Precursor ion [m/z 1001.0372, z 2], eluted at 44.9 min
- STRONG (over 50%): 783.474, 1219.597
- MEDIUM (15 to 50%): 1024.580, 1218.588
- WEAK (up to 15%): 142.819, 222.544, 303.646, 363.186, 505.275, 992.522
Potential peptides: {"RIVVVTDPGSPFQELSEK": "60%"}
Peak identities: {"b7": 783.474, "y11": 1218.588, "b10": 1024.580, "precursor-NH3++": 992.522, "y3": 363.186}

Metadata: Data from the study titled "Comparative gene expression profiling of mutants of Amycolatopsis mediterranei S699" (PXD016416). Sample from Amycolatopsis mediterranei S699. Cells lysed in SDS/DTT buffer with heat-freeze cycles and bead beating, acetone/TCA precipitation, trypsin digestion (in-solution or in-gel), nanoLC C18 reversed-phase with data-dependent MS/MS on an Orbitrap. The sample: material: cells. Proteins were subjected to digestion with trypsin. Instrument for these spectra: Q Exactive.